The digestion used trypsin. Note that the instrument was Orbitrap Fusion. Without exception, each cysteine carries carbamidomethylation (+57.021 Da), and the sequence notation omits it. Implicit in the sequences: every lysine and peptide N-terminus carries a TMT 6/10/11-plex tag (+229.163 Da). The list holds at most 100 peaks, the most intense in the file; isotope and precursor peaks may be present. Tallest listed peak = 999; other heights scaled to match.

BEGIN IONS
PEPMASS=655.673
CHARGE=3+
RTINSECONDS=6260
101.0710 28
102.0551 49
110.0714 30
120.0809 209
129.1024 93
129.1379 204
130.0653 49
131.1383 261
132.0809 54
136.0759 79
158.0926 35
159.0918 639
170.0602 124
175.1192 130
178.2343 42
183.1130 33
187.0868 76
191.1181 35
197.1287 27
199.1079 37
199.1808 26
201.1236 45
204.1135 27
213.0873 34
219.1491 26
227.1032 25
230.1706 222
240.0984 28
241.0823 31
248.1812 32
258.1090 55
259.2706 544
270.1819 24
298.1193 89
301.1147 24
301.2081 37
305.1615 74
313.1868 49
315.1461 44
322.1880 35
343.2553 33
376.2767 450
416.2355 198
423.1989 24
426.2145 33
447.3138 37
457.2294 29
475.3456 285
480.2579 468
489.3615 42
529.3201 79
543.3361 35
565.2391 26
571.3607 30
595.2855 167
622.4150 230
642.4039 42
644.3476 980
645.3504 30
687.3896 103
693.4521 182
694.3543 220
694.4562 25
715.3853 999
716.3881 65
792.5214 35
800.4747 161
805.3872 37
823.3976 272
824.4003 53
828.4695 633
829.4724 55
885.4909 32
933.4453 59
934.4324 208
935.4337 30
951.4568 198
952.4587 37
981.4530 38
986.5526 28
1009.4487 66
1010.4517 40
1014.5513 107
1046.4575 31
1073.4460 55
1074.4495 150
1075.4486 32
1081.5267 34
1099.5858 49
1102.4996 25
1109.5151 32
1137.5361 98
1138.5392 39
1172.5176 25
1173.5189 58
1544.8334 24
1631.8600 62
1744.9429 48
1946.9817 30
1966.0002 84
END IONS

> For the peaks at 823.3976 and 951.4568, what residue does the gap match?
Observed difference: 128.0592. Matching residue: glutamine (Q). Residue mass: 128.0586.

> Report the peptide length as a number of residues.
15 residues in total.

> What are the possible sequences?
1. ADIDALWQEVN(deam)GTFR 0.99

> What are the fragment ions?
y(1)+ = 175.1192; y(2)+ = 322.1880; y(4)+ = 480.2579; y(5)+ = 595.2855; y(6)+ = 694.3543; y(7)+ = 823.3976; y(8)+ = 951.4568; y(9)+ = 1137.5361; b(1)+ = 301.2081; b(2)+ = 416.2355; b(3)+ = 529.3201; b(4)+ = 644.3476; b(5)+ = 715.3853; b(6)+ = 828.4695; b(7)+ = 1014.5513; y(1)-NH3+ = 158.0926; y(2)-NH3+ = 305.1615; y(7)-H2O+ = 805.3872; y(8)-H2O+ = 933.4453; y(8)-NH3+ = 934.4324; a(5)+ = 687.3896; a(6)+ = 800.4747; a(7)+ = 986.5526; internal-QE-H2O = 240.0984; internal-QE = 258.1090; internal-WQ = 315.1461; imm. Q = 101.0710; imm. E = 102.0551; imm. F = 120.0809; imm. W = 159.0918; cleaved tag = 230.1706; reporter = 129.1379; reporter = 131.1383; b(4)+ isotope = 645.3504; b(5)+ isotope = 716.3881; y(7)+ isotope = 824.4003; b(6)+ isotope = 829.4724; y(8)-NH3+ isotope = 935.4337; y(8)+ isotope = 952.4587; y(9)+ isotope = 1138.5392